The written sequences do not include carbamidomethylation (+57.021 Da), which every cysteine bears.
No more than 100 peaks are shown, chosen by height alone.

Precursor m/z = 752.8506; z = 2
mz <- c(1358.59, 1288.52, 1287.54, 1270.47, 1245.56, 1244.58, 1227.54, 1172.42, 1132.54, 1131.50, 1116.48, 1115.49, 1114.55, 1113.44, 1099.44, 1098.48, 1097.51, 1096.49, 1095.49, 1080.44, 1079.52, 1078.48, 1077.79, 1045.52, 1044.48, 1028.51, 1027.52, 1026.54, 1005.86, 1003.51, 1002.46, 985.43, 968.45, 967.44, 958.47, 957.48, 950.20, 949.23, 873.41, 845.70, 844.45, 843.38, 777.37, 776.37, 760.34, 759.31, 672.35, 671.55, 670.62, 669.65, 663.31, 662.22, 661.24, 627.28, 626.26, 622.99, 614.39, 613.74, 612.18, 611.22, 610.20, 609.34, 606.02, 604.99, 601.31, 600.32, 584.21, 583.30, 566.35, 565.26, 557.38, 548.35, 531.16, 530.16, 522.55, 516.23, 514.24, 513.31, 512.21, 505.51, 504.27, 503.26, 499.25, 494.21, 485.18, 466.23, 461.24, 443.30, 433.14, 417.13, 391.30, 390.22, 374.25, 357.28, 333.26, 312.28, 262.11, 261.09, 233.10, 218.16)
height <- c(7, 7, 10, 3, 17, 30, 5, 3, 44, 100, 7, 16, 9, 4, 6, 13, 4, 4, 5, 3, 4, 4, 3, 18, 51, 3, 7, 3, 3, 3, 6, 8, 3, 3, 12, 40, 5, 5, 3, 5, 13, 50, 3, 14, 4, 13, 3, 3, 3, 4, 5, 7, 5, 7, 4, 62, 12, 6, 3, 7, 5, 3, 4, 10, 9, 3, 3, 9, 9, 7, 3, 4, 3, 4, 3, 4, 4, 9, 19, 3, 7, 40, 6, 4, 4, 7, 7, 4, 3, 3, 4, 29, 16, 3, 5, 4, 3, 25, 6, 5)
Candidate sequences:
#1 MEISSNNPELGDAK, 99%
PTMs: none
Theoretical neutral mass: 1503.6875 Da
Precursor mass error: -0.6 ppm
Explained intensity: 75%
Bonds covered: 12 of 13
Residues whose order the peaks leave open: M1-E2
Annotation: y2 at 218.16; y3 at 333.26; y4 at 390.22; y5 at 503.26; y8 at 843.38; y9 at 957.48; y10 at 1044.48; y11 at 1131.50; y11^2+ at 566.35; y12 at 1244.58; y12^2+ at 622.99; b2 at 261.09; b3 at 374.25; b4 at 461.24; b5 at 548.35; b6 at 662.22; b7 at 776.37; b8 at 873.41; b9 at 1002.46; b10 at 1115.49; b11 at 1172.42; b12 at 1287.54; b13 at 1358.59; y10-18 at 1026.54; y10-17 at 1027.52; y11-18 at 1113.44; y11-17 at 1114.55; y12-17 at 1227.54; b5-18 at 530.16; b7-17 at 759.31; b9-17 at 985.43; b10-17 at 1098.48; b12-17 at 1270.47; a2 at 233.10; a4 at 433.14; y4 13C at 391.30; y5 13C at 504.27; b7-17 13C at 760.34; b7 13C at 777.37; y8 13C at 844.45; y9 13C at 958.47; b9 13C at 1003.51; y10-17 13C at 1028.51; y10 13C at 1045.52; b10-17 13C at 1099.44; b10 13C at 1116.48; y11 13C at 1132.54; y12 13C at 1245.56; b12 13C at 1288.52

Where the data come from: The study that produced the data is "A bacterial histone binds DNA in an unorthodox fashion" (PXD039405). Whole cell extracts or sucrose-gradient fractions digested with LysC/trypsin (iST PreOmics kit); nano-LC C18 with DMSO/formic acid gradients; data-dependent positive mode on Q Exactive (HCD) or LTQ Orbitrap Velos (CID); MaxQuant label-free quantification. Recorded for this sample: organism: Bdellovibrio bacteriovorus; material: cells; extract: sucrose gradient top fraction (soluble cytosolic proteins); method: LTQ Orbitrap Velos, CID, 120 min stepped gradient. Protease used: trypsin. Fragmentation technique: CID. The fragment scans are low resolution (about ±0.5 m/z).